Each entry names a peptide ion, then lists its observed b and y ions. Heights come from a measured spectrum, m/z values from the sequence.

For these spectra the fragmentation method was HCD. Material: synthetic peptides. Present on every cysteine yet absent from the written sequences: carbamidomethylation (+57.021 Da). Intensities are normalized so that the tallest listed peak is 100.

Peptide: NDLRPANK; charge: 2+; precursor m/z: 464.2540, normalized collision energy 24
	'349.719': 100.0 (y6^2)
	'781.395': 27.0 (b7)
	'499.262': 20.0 (b4)
	'698.431': 18.0 (y6)
	'147.113': 17.0 (y1)
	'230.077': 17.0 (b2)
	'429.246': 16.0 (y4)
	'585.347': 10.0 (y5)
	'667.352': 10.0 (b6)
	'407.233': 8.0 (y7^2)
	'813.458': 7.0 (y7)
	'261.156': 6.0 (y2)
	'343.161': 5.0 (b3)
	'391.201': 3.0 (b7^2)

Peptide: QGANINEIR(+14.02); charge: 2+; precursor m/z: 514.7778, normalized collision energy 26
	'545.304': 100.0 (y4)
	'302.219': 32.0 (y2)
	'658.388': 31.0 (y5)
	'772.431': 28.0 (y6)
	'431.261': 23.0 (y3)
	'189.135': 18.0 (y1)
	'843.468': 17.0 (y7)
	'900.490': 17.0 (y8)
	'186.087': 16.0 (b2)
	'257.124': 10.0 (b3)
	'386.719': 4.0 (y6^2)
	'371.167': 3.0 (b4)

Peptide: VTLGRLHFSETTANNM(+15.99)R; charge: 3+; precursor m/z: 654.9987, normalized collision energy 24
	'881.936': 100.0 (y15^2)
	'462.774': 64.3 (b8^2)
	'570.812': 64.3 (b10^2)
	'777.473': 64.3 (b7)
	'722.325': 50.0 (y6)
	'823.373': 50.0 (y7)
	'1039.447': 50.0 (y9)
	'506.290': 42.8 (b9^2)
	'621.277': 42.8 (y5)
	'621.336': 42.8 (b11^2)
	'825.394': 42.8 (y14^2)
	'932.460': 42.8 (y16^2)
	'389.240': 35.7 (b7^2)
	'550.240': 35.7 (y4)
	'201.123': 28.6 (b2)
	'671.859': 28.6 (b12^2)
	'707.378': 21.4 (b13^2)
	'952.415': 21.4 (y8)
	'175.119': 14.3 (y1)
	'593.761': 14.3 (y10^2)
	'662.291': 14.3 (y11^2)
	'764.399': 14.3 (b14^2)
	'821.421': 14.3 (b15^2)
	'1186.516': 14.3 (y10)
	'436.197': 7.1 (y3)

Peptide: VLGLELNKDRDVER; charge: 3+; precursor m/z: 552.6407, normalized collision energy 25
	'722.381': 100.0 (y12^2)
	'778.923': 18.0 (y13^2)
	'637.328': 11.0 (y10^2)
	'213.160': 7.0 (b2)
	'693.870': 5.0 (y11^2)
	'572.807': 4.0 (y9^2)
	'270.181': 2.0 (b3)
	'175.119': 1.0 (y1)
	'403.230': 1.0 (y3)
	'516.265': 1.0 (y8^2)

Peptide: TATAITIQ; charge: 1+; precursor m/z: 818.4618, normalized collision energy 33
	'345.177': 100.0 (b4)
	'147.076': 74.1 (y1)
	'274.140': 48.1 (b3)
	'458.261': 40.7 (b5)
	'173.092': 31.5 (b2)
	'559.309': 31.5 (b6)
	'260.160': 25.9 (y2)

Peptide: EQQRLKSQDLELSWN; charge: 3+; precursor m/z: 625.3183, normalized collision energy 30
	'133.061': 100.0 (y1)
	'319.140': 22.0 (y2)
	'778.407': 21.0 (b13^2)
	'678.349': 18.0 (b11^2)
	'734.891': 14.0 (b12^2)
	'655.352': 13.0 (b5)
	'557.286': 7.0 (b9^2)
	'542.268': 6.0 (b4)
	'613.828': 6.0 (b10^2)
	'783.447': 6.0 (b6)
	'258.108': 5.0 (b2)
	'871.447': 4.0 (b14^2)
	'406.172': 3.0 (y3)
	'870.479': 3.0 (b7)
	'1113.565': 3.0 (b9)
	'499.773': 2.0 (b8^2)
	'998.538': 2.0 (b8)
	'1226.649': 1.0 (b10)
	'1355.691': 1.0 (b11)

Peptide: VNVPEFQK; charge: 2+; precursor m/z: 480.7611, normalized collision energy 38
	'214.119': 100.0 (b2)
	'648.335': 51.0 (y5)
	'422.240': 26.0 (y3)
	'275.171': 11.0 (y2)
	'147.113': 8.0 (y1)
	'551.282': 8.0 (y4)
	'324.671': 6.0 (y5^2)
	'747.404': 6.0 (y6)
	'313.187': 3.0 (b3)
	'861.446': 2.0 (y7)

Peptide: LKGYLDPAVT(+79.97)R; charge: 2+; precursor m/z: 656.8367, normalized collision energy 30
	'623.291': 100.0 (y5)
	'690.382': 99.0 (b6)
	'1071.487': 96.0 (y9)
	'242.186': 93.0 (b2)
	'851.402': 37.0 (y7)
	'175.119': 36.0 (y1)
	'575.355': 29.0 (b5)
	'462.271': 27.0 (b4)
	'738.318': 26.0 (y6)
	'600.295': 24.0 (y10^2)
	'299.208': 18.0 (b3)
	'1014.466': 14.0 (y8)